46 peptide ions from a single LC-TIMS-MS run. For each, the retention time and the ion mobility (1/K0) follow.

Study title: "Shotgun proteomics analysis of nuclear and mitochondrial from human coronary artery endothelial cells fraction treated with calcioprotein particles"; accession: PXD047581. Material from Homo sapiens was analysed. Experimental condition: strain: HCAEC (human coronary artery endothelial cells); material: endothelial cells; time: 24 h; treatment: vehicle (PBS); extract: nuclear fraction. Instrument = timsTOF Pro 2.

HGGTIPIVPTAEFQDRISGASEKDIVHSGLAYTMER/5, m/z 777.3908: 40.9 min, 1/K0 1.004
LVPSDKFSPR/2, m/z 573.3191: 14.2 min, 1/K0 0.955
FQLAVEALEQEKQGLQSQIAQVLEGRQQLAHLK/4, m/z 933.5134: 49.9 min, 1/K0 1.138
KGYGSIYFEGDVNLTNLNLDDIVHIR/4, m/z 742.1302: 49.6 min, 1/K0 0.974
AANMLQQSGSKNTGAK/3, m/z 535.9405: 8.3 min, 1/K0 0.840
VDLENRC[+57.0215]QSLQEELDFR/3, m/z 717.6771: 33.1 min, 1/K0 0.876
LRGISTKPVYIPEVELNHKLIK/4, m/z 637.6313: 30.7 min, 1/K0 0.942
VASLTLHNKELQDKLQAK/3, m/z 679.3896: 18.3 min, 1/K0 0.944
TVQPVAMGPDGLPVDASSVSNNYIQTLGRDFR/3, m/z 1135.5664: 48.0 min, 1/K0 1.267
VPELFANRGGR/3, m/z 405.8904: 16.9 min, 1/K0 0.701
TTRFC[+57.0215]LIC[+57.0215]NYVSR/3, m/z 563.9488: 28.7 min, 1/K0 0.808
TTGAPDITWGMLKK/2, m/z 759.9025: 31.1 min, 1/K0 1.056
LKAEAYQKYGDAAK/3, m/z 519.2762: 9.6 min, 1/K0 0.877
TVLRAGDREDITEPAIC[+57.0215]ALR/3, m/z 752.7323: 27.9 min, 1/K0 0.936
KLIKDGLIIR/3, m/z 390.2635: 18.0 min, 1/K0 0.771
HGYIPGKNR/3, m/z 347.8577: 7.3 min, 1/K0 0.736
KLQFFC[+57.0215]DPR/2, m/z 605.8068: 22.3 min, 1/K0 0.930
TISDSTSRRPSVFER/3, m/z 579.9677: 12.6 min, 1/K0 0.849
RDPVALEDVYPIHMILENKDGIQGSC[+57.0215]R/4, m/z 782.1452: 42.4 min, 1/K0 0.989
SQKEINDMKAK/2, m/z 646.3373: 7.2 min, 1/K0 0.949
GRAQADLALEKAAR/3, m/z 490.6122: 10.7 min, 1/K0 0.817
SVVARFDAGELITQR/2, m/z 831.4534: 31.1 min, 1/K0 1.096
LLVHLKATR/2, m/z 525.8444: 12.0 min, 1/K0 0.896
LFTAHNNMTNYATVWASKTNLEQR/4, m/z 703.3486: 33.9 min, 1/K0 0.967
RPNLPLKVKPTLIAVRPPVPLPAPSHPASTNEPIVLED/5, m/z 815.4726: 43.3 min, 1/K0 1.005
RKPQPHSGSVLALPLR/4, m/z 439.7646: 17.1 min, 1/K0 0.807
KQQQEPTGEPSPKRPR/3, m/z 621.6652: 7.6 min, 1/K0 0.869
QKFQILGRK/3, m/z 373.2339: 10.7 min, 1/K0 0.711
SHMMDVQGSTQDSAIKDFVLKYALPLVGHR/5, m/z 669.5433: 47.2 min, 1/K0 0.907
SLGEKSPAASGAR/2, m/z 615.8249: 7.8 min, 1/K0 0.917
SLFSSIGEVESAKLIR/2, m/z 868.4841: 41.2 min, 1/K0 1.173
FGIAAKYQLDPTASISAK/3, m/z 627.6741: 33.1 min, 1/K0 0.864
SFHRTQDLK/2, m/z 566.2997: 7.3 min, 1/K0 0.901
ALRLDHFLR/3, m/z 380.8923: 23.8 min, 1/K0 0.737
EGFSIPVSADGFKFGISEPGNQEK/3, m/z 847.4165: 44.9 min, 1/K0 0.943
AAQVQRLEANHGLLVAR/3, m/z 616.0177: 18.7 min, 1/K0 0.904
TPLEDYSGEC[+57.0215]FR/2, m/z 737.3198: 24.9 min, 1/K0 0.987
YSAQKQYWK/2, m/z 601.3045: 9.7 min, 1/K0 0.915
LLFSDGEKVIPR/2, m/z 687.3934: 29.6 min, 1/K0 1.025
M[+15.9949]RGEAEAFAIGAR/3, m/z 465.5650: 16.0 min, 1/K0 0.785
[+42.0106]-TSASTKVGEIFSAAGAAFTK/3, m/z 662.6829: 46.5 min, 1/K0 0.961
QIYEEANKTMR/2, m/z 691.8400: 10.7 min, 1/K0 0.992
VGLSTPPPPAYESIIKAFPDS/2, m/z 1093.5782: 48.3 min, 1/K0 1.234
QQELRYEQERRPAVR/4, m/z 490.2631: 9.2 min, 1/K0 0.784
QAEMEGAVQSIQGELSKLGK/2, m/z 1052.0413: 42.0 min, 1/K0 1.303
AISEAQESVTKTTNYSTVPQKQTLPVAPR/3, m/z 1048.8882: 24.8 min, 1/K0 1.117